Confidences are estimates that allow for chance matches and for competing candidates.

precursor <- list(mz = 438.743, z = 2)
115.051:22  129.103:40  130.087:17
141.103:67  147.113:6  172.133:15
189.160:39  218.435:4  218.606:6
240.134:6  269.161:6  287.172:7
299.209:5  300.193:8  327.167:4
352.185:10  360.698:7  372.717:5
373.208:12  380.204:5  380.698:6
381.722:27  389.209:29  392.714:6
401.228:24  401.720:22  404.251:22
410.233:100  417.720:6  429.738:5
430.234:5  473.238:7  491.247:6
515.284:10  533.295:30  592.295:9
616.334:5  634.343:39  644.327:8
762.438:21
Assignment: NKTEEKK
ID confidence: tentative, 55%
Could also be: SKQEKEK (doubtful, 15%); KNTEEKK (doubtful, 5%); anything else (doubtful, 25%)
What each peak is for the first candidate: 147.11: y1, 404.25: y3, 533.30: y4, 634.34: y5, 762.44: y6, 381.72: y6(2+), 473.24: b4, 129.10: y1-18, 130.09: y1-17, 515.28: y4-18, 616.33: y5-18, 372.72: y6-18(2+), 373.21: y6-17(2+), 327.17: b3-17, 429.74: prec-18(2+), 430.23: prec-17(2+)

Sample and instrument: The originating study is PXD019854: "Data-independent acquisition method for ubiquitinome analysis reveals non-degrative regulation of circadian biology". The sample was sourced from Homo sapiens. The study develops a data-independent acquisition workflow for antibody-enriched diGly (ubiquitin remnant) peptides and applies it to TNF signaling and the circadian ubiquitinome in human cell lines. Recorded for this sample: strain: U2OS; material: cells; treatment: MG132 (proteasome inhibitor); dose: 10 µM; time: 4 h; medium: DMEM with 10% fetal bovine serum; extract: diGly (K-ε-GG) antibody enrichment; fraction: pool P1. Proteolysis was carried out with trypsin. Instrument: Q Exactive (fragmentation by HCD).